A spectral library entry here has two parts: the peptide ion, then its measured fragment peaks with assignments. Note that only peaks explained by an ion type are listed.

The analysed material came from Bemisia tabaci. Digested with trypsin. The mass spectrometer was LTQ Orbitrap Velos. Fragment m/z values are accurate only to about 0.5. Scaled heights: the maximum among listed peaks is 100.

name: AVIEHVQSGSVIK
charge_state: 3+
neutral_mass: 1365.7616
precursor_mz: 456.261
mz: [143.10, 171.10, 542.44, 598.93, 648.47]
intensity: [2, 4, 7, 100, 2]
assignment: ["a(2)", "b(2)", "y(10)^2", "y(11)^2", "y(12)^2"]
Estimated confidence: very high, 99%

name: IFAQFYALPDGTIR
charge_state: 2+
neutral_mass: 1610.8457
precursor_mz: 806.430
mz: [579.34, 607.34, 640.40, 658.38, 659.36, 770.40, 771.46, 772.53, 841.39, 842.43, 843.41, 926.46, 937.45, 938.57, 954.41, 955.41, 1005.42, 1006.53, 1152.46, 1153.47, 1280.51, 1351.57]
intensity: [3, 9, 3, 100, 18, 9, 34, 9, 18, 35, 10, 3, 7, 3, 39, 18, 30, 9, 12, 7, 3, 4]
assignment: ["a(5)", "b(5)", "y(6)-H2O", "y(6)", "y(6)+i", "b(6)", "y(7)", "y(7)+i", "b(7)", "y(8)", "y(8)+i", "a(8)", "b(8)-NH3", "b(8)-NH3+i", "b(8)", "b(8)+i", "y(9)", "y(9)+i", "y(10)", "y(10)+i", "y(11)", "y(12)"]
Estimated confidence: very high, 99%

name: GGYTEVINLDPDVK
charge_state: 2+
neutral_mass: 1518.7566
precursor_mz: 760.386
mz: [246.35, 458.35, 459.36, 490.17, 508.29, 571.23, 573.24, 574.29, 589.26, 590.35, 607.22, 608.32, 686.37, 687.34, 702.32, 720.31, 721.31, 751.46, 800.35, 801.33, 817.36, 834.38, 835.38, 913.39, 914.39, 929.36, 930.36, 931.40, 947.37, 948.37, 1012.38, 1013.55, 1044.38, 1062.37, 1063.33, 1141.45, 1274.39, 1373.45, 1374.45]
intensity: [12, 100, 11, 12, 7, 10, 88, 10, 24, 5, 27, 7, 30, 6, 9, 39, 6, 24, 78, 18, 9, 11, 5, 72, 16, 9, 25, 10, 60, 20, 34, 6, 11, 68, 31, 11, 7, 14, 7]
assignment: ["y(2)", "y(4)", "y(4)+i", "b(5)-H2O", "b(5)", "y(10)^2", "y(5)", "y(5)+i", "b(6)-H2O", "b(6)-H2O+i", "b(6)", "b(6)+i", "y(6)", "y(6)+i", "b(7)-H2O", "b(7)", "b(7)+i", "precursor-H2O^2", "y(7)", "y(7)+i", "b(8)-NH3", "b(8)", "b(8)+i", "y(8)", "y(8)+i", "b(9)-H2O", "b(9)-NH3", "b(9)-NH3+i", "b(9)", "b(9)+i", "y(9)", "y(9)+i", "b(10)-H2O", "b(10)", "b(10)+i", "y(10) or b(11)-H2O", "b(12)", "b(13)", "b(13)+i"]
Estimated confidence: very high, 99%

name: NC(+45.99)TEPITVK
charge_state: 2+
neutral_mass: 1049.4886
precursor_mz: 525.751
mz: [236.09, 264.15, 347.41, 468.84, 476.23, 494.17, 495.24, 516.76, 557.30, 558.36, 686.35, 769.37, 787.40]
intensity: [8, 15, 5, 6, 9, 7, 1, 100, 24, 2, 19, 3, 64]
assignment: ["a(2)", "b(2)", "y(3)", "y(8)^2", "b(4)-H2O", "b(4)", "b(4)+i", "precursor-H2O^2", "y(5)", "y(5)+i", "y(6)", "y(7)-H2O", "y(7)"]
Estimated confidence: very high, 99%

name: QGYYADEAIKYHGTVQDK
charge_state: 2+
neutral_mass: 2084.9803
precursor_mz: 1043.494
mz: [495.21, 566.12, 567.17, 647.29, 648.28, 680.04, 681.18, 682.25, 694.98, 784.33, 785.43, 810.24, 869.37, 881.20, 882.37, 929.41, 947.33, 948.36, 970.56, 994.40, 1011.35, 1058.38, 1075.35, 1076.33, 1188.47, 1189.45, 1259.44, 1260.56, 1285.43, 1286.36, 1388.51, 1389.63, 1422.43, 1423.46, 1439.42, 1503.73, 1679.52]
intensity: [23, 28, 12, 48, 14, 10, 19, 9, 70, 35, 22, 15, 20, 38, 21, 21, 61, 38, 100, 17, 13, 9, 67, 34, 23, 11, 27, 22, 14, 9, 30, 15, 31, 32, 9, 11, 14]
assignment: ["b(4)-NH3", "b(5)-NH3", "b(5)-NH3+i", "y(6)", "y(6)+i", "b(6)-H2O", "b(6)-NH3", "b(6)-NH3+i", "y(12)^2", "y(7)", "y(7)+i", "b(7)-NH3", "y(15)^2", "b(8)-NH3", "b(8)-NH3+i", "y(8)-H2O", "y(8)", "y(8)+i", "b(17)^2 or y(17)-H2O^2", "b(9)-NH3", "b(9)", "y(9)-NH3", "y(9)", "y(9)+i", "y(10)", "y(10)+i", "y(11)", "y(11)+i", "b(11)-NH3", "b(11)-NH3+i", "y(12)", "y(12)+i", "b(12)-NH3", "b(12)-NH3+i", "b(12)", "y(13)", "b(15)-NH3"]
Estimated confidence: very high, 99%